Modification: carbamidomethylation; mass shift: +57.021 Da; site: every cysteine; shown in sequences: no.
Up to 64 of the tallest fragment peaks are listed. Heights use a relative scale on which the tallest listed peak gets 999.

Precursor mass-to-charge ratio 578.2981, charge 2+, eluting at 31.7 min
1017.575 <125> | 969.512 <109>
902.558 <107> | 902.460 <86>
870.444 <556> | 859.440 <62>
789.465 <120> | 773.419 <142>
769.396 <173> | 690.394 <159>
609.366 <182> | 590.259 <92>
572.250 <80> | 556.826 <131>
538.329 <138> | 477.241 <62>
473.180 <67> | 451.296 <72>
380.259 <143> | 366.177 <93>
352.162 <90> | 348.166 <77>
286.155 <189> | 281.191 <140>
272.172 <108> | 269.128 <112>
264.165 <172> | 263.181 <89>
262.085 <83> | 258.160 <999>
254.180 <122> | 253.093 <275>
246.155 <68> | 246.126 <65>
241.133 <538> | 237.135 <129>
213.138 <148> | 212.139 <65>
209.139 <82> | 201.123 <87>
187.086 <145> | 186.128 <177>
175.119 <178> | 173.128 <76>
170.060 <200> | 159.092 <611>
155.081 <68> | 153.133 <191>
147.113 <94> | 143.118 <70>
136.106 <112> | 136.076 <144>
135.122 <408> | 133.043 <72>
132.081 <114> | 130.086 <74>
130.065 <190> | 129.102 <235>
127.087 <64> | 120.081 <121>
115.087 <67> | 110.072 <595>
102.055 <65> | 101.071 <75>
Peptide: WVTCASAVQK[Label:13C(6)] (secure, 99%)
PTMs: a heavy SILAC label on K10 | Formula: C44[13C]6H80N14O15S | Theoretical neutral mass: 1154.5850 Da | Error: -2.9 ppm | Share of listed intensity explained: 42% | Cleavages seen: 9 of 9 | Protein match: Titin (Ttn, A2ASS6) | Residues: 21912-21921 | Species: Mus musculus
Matched peaks:
mz,ion
101.071,immonium Q
133.043,immonium C(cam)
135.122,y1-H2O
136.106,y1-NH3
153.133,y1
159.092,immonium W
258.160,a2
263.181,y2-H2O
264.165,y2-NH3
281.191,y2
286.155,b2
380.259,y3
451.296,y4
538.329,y5
609.366,y6
769.396,y7
870.444,y8
969.512,y9

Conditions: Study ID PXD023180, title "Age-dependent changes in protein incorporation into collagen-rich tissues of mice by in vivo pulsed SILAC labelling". The sample originates from Mus musculus. Male mice were fed a heavy-lysine SILAC diet for 3-week pulses at different ages (weaning to 7 weeks, with or without a 3-week light chase; 12–15 weeks; 42–45 weeks). The study measured new protein incorporation into cartilage, bone, skin and plasma to follow proteome turnover during skeletal growth and ageing. Experimental condition: treatment: pulsed SILAC heavy lysine diet. Digestion: trypsin. The fragments were produced by HCD.